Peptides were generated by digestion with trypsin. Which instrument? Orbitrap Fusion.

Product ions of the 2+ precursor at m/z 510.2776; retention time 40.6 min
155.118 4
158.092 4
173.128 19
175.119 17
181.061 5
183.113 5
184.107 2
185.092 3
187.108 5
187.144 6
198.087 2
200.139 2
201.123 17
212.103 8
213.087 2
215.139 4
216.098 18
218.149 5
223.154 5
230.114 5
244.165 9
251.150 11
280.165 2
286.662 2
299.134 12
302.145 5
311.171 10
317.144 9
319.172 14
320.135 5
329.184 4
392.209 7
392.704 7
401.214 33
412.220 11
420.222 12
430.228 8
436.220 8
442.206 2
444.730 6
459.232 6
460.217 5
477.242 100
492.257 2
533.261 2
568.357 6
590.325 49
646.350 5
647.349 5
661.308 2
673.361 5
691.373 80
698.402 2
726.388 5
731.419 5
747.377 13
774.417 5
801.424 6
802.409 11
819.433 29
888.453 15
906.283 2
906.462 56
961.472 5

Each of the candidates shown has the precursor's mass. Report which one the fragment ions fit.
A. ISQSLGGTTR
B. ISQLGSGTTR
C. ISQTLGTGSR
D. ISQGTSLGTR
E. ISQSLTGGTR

Option: C; peptide: ISQTLGTGSR. Counting the matched b and y ions gives 6 for A, 6 for B, 11 for C, 6 for D and 6 for E.

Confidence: 0.99
Identified fragments: 175.119 [y1]; 319.172 [y3]; 420.222 [y4]; 477.242 [y5]; 590.325 [y6]; 691.373 [y7]; 819.433 [y8]; 906.462 [y9]; 201.123 [b2]; 329.184 [b3]; 430.228 [b4]; 158.092 [y1-NH3]; 302.145 [y3-NH3]; 459.232 [y5-H2O]; 460.217 [y5-NH3]; 286.662 [y6-H2O++]; 673.361 [y7-H2O]; 801.424 [y8-H2O]; 802.409 [y8-NH3]; 401.214 [y8-H2O++]; 888.453 [y9-H2O]; 444.730 [y9-H2O++]; 183.113 [b2-H2O]; 311.171 [b3-H2O]; 412.220 [b4-H2O]; 173.128 [a2]; 187.144 [int(TL-CO)]; 198.087 [int(SQ-H2O)]; 212.103 [int(QT-H2O)]; 215.139 [int(TL)]; 216.098 [int(SQ)]; 230.114 [int(QT)]; 299.134 [int(SQT-H2O)]; 317.144 [int(SQT)]